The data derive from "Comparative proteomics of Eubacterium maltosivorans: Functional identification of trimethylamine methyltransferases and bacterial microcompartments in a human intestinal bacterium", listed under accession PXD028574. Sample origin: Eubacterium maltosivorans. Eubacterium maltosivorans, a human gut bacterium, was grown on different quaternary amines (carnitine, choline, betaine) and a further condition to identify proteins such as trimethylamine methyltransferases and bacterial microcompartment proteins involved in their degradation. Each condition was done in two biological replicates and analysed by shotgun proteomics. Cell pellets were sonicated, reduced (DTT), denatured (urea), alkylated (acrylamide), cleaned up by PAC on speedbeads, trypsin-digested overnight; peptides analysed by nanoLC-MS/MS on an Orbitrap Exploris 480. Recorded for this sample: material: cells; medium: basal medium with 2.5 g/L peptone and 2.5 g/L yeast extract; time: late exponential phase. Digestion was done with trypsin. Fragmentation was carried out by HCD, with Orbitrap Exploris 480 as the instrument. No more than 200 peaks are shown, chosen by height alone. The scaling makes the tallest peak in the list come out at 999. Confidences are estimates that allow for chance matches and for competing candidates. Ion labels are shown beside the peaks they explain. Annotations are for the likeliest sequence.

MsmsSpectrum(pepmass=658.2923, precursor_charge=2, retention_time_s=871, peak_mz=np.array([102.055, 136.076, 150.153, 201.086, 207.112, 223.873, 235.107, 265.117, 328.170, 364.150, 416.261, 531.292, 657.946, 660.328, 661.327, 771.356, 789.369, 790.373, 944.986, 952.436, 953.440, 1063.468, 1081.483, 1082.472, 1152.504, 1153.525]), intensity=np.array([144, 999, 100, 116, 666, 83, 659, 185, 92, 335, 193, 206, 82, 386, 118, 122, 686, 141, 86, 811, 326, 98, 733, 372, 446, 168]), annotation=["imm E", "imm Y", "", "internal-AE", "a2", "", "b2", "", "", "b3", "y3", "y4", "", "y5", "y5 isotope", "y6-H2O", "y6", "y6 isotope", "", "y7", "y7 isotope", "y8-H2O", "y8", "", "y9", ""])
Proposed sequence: YAEYEEDIQR (very strong)
Explained intensity: 86% | Bonds covered: 7 of 9 | Protein: Sugar ABC transporter substrate-binding protein (CPZ25_011940, A0A4V1GM45) | Location: 52-61 | Observed mass: 1314.570 Da